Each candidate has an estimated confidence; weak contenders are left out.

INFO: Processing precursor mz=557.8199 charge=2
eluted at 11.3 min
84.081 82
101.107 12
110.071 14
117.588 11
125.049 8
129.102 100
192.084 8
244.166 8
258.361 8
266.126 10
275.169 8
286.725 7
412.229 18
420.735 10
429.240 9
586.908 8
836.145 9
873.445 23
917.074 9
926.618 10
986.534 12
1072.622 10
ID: KLGGVTFHQK
P(correct): 90%
Close rivals: none in contention
Modified residues: none
Elemental formula: C51H83N15O13
Precursor mass error: -3.8 ppm
Backbone bonds with an ion: 4 of 9
Protein: Glycine--tRNA ligase beta subunit (glyS, A0A0K2GG37)
Residues: 379-388
Neutral mass: 1113.625 Da
Residues whose order the peaks leave open: G3-F7, Q9-K10
Fragment annotation: 275.169 y2 +QK, 412.229 y3 +H, 873.445 y8, 986.534 y9 +L, 420.735 b8^2, 129.102 y1-18, 101.107 a1, 84.081 imm(K-17), 110.071 imm(H)

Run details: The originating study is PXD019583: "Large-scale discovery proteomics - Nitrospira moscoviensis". Taxon: Nitrospira moscoviensis. The sample: run type: fraction series; strain: M-1; genome: NZ_CP011801.1; material: cells; medium: NOB mineral salts medium with nitrite; setting: membrane bioreactor, steady state; extract: soluble protein fraction, high pH reversed-phase fractionated; fraction: high pH fraction 5. Protein cleavage by trypsin. Mass spectrometer: Q Exactive.